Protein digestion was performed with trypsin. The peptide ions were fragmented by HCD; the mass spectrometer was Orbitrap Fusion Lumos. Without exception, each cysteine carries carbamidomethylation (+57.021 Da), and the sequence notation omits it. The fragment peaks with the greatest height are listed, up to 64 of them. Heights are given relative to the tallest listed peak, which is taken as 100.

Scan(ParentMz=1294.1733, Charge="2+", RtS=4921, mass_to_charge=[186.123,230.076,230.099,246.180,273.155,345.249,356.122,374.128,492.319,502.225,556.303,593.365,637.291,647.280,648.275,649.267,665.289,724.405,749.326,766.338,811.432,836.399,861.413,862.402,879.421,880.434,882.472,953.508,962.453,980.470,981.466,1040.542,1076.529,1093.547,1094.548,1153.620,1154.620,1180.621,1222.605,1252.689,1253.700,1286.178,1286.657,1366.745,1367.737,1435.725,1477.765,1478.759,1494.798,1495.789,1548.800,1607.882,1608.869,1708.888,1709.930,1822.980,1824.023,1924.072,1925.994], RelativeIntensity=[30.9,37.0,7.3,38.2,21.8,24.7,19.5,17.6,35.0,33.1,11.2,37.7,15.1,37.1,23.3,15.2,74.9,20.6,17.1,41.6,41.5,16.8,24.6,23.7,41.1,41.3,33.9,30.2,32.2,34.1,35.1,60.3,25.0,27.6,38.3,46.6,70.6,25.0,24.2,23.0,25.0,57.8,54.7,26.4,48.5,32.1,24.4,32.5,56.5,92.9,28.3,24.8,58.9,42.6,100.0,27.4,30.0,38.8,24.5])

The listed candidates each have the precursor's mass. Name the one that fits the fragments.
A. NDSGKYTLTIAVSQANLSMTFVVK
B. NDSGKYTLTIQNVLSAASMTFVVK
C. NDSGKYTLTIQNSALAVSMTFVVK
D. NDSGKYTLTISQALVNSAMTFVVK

Option B. b and y ion matches: 17 for A, 22 for B, 18 for C and 16 for D.

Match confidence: very high
Assigned peaks: 1495.789 (y14 isotope), 665.289 (b6), 1040.542 (y10), 1494.798 (y14), 1153.620 (y11), 766.338 (b7), 811.432 (y7), 880.434 (b17-NH3++), 879.421 (b8), 246.180 (y2), 593.365 (y5), 647.280 (b6-H2O), 230.076 (b2), 981.466 (b9 isotope), 492.319 (y4), 980.470 (b9), 882.472 (y8), 502.225 (b5), 1478.759 (y14-NH3 isotope), 962.453 (b9-H2O), 186.123 (internal GK), 953.508 (y9), 1093.547 (b10), 1366.745 (y13), 1253.700 (y12 isotope), 1076.529 (b10-NH3), 1607.882 (y15), 345.249 (y3), 861.413 (b8-H2O), 1477.765 (y14-NH3), 862.402 (b8-NH3), 1252.689 (y12), 273.155 (internal SGK), 724.405 (y6), 356.122 (b4-H2O), 374.128 (b4), 637.291 (a6)